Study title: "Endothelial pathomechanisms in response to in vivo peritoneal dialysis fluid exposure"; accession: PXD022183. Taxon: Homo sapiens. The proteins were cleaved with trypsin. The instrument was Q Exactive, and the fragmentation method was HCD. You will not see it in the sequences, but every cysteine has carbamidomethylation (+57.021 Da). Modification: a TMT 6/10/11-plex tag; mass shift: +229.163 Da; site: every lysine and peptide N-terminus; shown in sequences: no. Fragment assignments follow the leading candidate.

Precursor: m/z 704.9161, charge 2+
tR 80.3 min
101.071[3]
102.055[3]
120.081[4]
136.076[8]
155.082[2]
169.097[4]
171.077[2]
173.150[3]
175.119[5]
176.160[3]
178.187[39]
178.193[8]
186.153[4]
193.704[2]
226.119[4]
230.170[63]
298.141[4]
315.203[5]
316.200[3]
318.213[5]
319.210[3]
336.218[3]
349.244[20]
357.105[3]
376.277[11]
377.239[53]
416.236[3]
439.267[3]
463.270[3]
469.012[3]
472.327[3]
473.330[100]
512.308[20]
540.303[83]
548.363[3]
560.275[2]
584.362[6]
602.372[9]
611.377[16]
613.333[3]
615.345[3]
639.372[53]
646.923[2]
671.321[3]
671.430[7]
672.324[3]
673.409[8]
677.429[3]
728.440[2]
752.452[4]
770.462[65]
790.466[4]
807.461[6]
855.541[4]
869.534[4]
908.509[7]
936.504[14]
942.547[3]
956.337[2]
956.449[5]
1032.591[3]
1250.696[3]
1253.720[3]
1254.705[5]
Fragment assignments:
| m/z | ion |
|---|---|
| 376.277 | y1+ |
| 473.330 | y2+ |
| 602.372 | y3+ |
| 673.409 | y4+ |
| 770.462 | y5+ |
| 869.534 | y6+ |
| 1032.591 | y7+ |
| 377.239 | b1+ |
| 540.303 | b2+ |
| 639.372 | b3+ |
| 807.461 | b5+ |
| 936.504 | b6+ |
| 584.362 | y3-H2O+ |
| 752.452 | y5-H2O+ |
| 349.244 | a1+ |
| 512.308 | a2+ |
| 611.377 | a3+ |
| 908.509 | a6+ |
| 169.097 | int. PA |
| 298.141 | int. PAE |
| 102.055 | imm(E) |
| 120.081 | imm(F) |
| 136.076 | imm(Y) |
| 230.170 | whole tag |
Sequence: FYVPAEPK, probability 99%
PTMs: only the fixed ones; Calculated mass: 1407.8168 Da; Explained intensity: 77%; Bond coverage: 7 of 7; Protein: Large ribosomal subunit protein uL30 (RPL7, P18124); Organism: Homo sapiens; Residues whose order the peaks leave open: none